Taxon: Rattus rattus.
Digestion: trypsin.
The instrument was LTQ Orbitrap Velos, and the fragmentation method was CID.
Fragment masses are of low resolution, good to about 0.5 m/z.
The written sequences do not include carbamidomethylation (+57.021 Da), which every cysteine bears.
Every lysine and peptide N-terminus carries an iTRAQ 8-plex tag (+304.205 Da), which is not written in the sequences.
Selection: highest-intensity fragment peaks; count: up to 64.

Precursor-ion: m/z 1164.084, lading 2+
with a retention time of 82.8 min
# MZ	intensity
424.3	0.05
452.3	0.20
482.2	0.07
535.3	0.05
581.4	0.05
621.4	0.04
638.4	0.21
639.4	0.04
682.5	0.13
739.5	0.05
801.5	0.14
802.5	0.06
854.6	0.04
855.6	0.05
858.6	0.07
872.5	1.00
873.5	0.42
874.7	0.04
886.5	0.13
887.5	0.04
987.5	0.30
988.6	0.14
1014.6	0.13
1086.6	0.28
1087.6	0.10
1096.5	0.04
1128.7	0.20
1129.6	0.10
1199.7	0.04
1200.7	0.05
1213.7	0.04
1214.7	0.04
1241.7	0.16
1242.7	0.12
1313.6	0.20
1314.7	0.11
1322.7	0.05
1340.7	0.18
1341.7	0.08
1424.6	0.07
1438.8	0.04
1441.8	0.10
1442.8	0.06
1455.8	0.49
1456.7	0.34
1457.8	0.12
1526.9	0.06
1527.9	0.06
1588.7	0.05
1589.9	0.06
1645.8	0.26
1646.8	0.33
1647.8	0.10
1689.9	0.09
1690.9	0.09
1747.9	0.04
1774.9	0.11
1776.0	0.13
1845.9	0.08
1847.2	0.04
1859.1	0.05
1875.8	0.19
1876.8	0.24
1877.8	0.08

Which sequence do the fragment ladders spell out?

Neutral precursor mass: 2326.153 Da, from m/z 1164.084 at charge 2+.

y series, C-terminal end first, starting from the mass of water plus a proton (19.018):
y? 482.2: +463.2 = residues left unassigned
y? 581.4: +99.2 = V
y? 638.4: +57.0 = G
y? 801.5: +163.1 = Y
y? 872.5: +71.0 = A
y? 987.5: +115.0 = D
y? 1086.6: +99.1 = V
y? 1199.7: +113.1 = L/I
y? 1313.6: +113.9 = N
y? 1441.8: +128.2 = Q
y? 1588.7: +146.9 = F
y? 1645.8: +57.1 = G
y? 1774.9: +129.1 = E
y? 1875.8: +100.9 = T
Between the last y ion and the whole peptide (MH+): 451.4 = F with the terminal +304.21

Reading from the N-terminal end, the b series starts at a proton (1.007):
b1 452.3: +451.3 = F with the terminal +304.21
b3 682.5: +230.2 = a gap that fits D + D, or E + T, or M + V (order open)
b4 739.5: +57.0 = G
b5 886.5: +147.0 = F
b6 1014.6: +128.1 = Q
b7 1128.7: +114.1 = N
b8 1241.7: +113.0 = L/I
b9 1340.7: +99.0 = V
b10 1455.8: +115.1 = D
b11 1526.9: +71.1 = A
b12 1689.9: +163.0 = Y
b? 1845.9: +156.0 = a gap that fits R, or G + V (order open)
From the last b ion to the whole peptide (MH+, less water): 463.3 = residues left unassigned

Reading, N- to C-terminus: FTEGFQNLVDAYGV[463.2 Da] (unresolved stretches are given as masses). L stands for leucine or isoleucine, which have the same mass.

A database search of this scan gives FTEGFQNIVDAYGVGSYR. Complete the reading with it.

463.2: GSYR, 463.218 by calculation
Total: 2326.154 Da calculated, 2326.153 Da from the precursor.

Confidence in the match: 0.99
Identified fragments: 872.5 is y8; 1455.8 is b10; 873.5 is y8 iso1; 1456.7 is b10 iso1; 1646.8 is y15 iso1; 987.5 is y9; 1086.6 is y10; 1645.8 is y15; 1876.8 is y17 iso1; 638.4 is y6; 1128.7 is b7; 452.3 is b1; 1313.6 is y12; 1875.8 is y17; 1340.7 is b9; 1241.7 is b8; 801.5 is y7; 988.6 is y9 iso1; 1776.0 is y16 iso1; 682.5 is b3; 1014.6 is b6; 886.5 is b5; 1242.7 is b8 iso1; 1314.7 is y12 iso1; 1774.9 is y16; 1087.6 is y10 iso1; 1441.8 is y13; 1129.6 is b7 iso1; 1690.9 is b12 iso1; 1689.9 is b12; 1341.7 is b9 iso1; 1845.9 is b14; 482.2 is y4; 858.6 is a5; 1424.6 is y13-NH3; 1526.9 is b11; 1442.8 is y13 iso1; 802.5 is y7 iso1; 1589.9 is y14 iso1; 1527.9 is b11 iso1; 1588.7 is y14; 535.3 is b2-H2O; 424.3 is a1; 739.5 is b4; 581.4 is y5; 1322.7 is b9-H2O; 855.6 is y8-NH3; 1438.8 is b10-NH3; 621.4 is y6-NH3; 887.5 is b5 iso1; 1199.7 is y11; 1213.7 is a8; 854.6 is y8-H2O; 639.4 is y6 iso1